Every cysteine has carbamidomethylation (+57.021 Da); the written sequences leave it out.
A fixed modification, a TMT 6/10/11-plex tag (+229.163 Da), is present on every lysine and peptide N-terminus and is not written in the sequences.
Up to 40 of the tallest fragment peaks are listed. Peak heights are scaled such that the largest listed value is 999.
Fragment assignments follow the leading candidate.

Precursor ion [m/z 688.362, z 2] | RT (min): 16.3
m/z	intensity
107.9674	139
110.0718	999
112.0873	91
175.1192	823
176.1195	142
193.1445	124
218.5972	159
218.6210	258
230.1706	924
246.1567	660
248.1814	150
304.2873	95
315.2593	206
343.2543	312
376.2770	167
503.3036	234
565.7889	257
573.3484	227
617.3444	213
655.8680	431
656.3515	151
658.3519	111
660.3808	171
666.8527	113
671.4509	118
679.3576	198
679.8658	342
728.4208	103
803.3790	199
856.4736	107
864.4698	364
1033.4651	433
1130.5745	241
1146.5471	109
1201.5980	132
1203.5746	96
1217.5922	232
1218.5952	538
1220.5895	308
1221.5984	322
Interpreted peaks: 175.1192 -> y(1), 246.1567 -> y(2), 803.3790 -> y(6), 1033.4651 -> y(8), 343.2543 -> b(1), 573.3484 -> b(3), 864.4698 -> b(5), 1130.5745 -> b(7), 565.7889 -> b(7)++, 1201.5980 -> b(8), 315.2593 -> a(1), 679.3576 -> parent-H2O++, 110.0718 -> H immonium, 112.0873 -> R-NH3 immonium, 230.1706 -> cleaved tag
Possible sequences:
* ITEYQHEAR | 99%
PTMs: only the fixed ones
Elemental formula: C57[13C]4H95N16[15N]O19
Theoretical neutral mass: 1374.7095 Da
Bond coverage: 5 of 8
Protein match: Integrator complex subunit 13 (Ints13, A0A8I5ZWB2)
Position in protein: 136-144
Organism: Rattus norvegicus
Observed mass: 1374.709 Da
Order not fixed by the main ion series: T2-E3, Y4-Q5, H6-E7

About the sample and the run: Derived from Rattus norvegicus. Sample conditions: material: adenohypophysis; multiplexed conditions: negative control and GnRH (gonadorelin) treated. Proteins were digested with trypsin. The mass spectrometer used was Q Exactive HF, with HCD as the fragmentation method.